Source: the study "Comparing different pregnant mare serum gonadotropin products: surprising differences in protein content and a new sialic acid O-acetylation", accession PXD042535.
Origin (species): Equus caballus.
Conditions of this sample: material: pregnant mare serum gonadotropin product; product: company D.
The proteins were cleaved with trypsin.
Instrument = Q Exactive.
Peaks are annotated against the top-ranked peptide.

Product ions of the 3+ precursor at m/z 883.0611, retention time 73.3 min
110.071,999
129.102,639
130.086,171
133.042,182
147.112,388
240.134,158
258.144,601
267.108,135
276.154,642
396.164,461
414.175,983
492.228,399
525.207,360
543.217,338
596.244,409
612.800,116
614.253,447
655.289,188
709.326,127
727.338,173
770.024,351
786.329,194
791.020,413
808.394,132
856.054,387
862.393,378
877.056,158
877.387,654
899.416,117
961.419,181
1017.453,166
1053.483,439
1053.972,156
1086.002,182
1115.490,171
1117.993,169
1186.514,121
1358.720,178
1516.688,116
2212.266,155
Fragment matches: y1 +K (147.112), y2 +E (276.154), y4 +TD (492.228), y5 +Y (655.289), y6 +M (786.329), y7 +I (899.416), y9 +SE (1115.490), y17²⁺ (1017.453), y20³⁺ +HEA (791.020), b3 +EFH (414.175), b4 +E (543.217), b5 +A (614.253), b6 +I (727.338), b20²⁺ (1186.514), y1-H2O (129.102), y1-NH3 (130.086), y2-H2O (258.144), b3-H2O (396.164), b4-H2O (525.207), b5-H2O (596.244), b6-H2O (709.326), b7-H2O (808.394), precursor-H2O³⁺ (877.056), precursor-NH3³⁺ (877.387), int HE (267.108), imm. H (110.071), imm. C(cam) (133.042)
Sequences that fit:
1) EFHEAIVC(+57.02)VGM(+15.99)DKSEIMYTDEK - 99%
Formula: C113H175N27O40S3
Precursor error: -1.4 ppm
Explained intensity: 77%
Bonds covered: 12 of 21
Source protein: Lipocalin/cytosolic fatty-acid binding domain-containing protein (LOC100050100, A0A9L0RPN5)
Residues: 158-179
Protein's organism: Equus caballus
Precursor neutral mass: 2646.161 Da